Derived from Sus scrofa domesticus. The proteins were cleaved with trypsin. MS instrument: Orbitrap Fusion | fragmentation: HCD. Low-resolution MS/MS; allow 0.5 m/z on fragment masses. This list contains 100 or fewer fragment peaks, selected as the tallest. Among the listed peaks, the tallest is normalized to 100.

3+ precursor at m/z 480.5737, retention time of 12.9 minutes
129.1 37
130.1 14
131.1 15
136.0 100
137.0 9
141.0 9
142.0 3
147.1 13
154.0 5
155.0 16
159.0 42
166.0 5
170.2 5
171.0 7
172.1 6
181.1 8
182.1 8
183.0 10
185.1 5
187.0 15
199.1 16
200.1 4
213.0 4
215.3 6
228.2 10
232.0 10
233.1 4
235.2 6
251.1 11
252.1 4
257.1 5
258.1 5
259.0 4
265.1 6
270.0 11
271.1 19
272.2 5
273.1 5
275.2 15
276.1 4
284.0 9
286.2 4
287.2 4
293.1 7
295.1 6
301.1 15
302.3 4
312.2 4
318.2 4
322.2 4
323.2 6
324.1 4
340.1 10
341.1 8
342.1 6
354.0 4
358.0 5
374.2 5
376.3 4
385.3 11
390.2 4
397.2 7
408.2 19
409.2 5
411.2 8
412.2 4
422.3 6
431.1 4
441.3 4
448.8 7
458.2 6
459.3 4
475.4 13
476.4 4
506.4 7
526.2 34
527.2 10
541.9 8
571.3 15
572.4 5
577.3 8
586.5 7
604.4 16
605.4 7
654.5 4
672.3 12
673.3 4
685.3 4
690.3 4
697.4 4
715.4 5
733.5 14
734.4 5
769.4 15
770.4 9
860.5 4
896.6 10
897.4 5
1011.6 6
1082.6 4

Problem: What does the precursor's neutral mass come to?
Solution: 1438.699 Da, found by subtracting 1.00728 from the m/z and multiplying the difference by 3.

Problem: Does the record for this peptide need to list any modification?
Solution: No, there is none to report.

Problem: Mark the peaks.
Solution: 147.1 [y1], 275.2 [y2], 374.2 [y3], 475.4 [y4], 604.4 [y5], 733.5 [y6], 896.6 [y7], 448.8 [y7 2+], 506.4 [y8 2+], 1082.6 [y9], 541.9 [y9 2+], 577.3 [y10 2+], 385.3 [y10 3+], 287.2 [b3], 129.1 [y1-H2O], 183.0 [b2-NH3], 270.0 [b3-NH3], 340.1 [b4-H2O], 411.2 [b5-H2O], 526.2 [b6-H2O], 136.0 [immonium Y], 476.4 [y4 iso1], 527.2 [b6-H2O iso1], 605.4 [y5 iso1], 734.4 [y6 iso1], 897.4 [y7 iso1]

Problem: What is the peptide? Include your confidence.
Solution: QASAADYEETVKK
Posterior probability: 0.99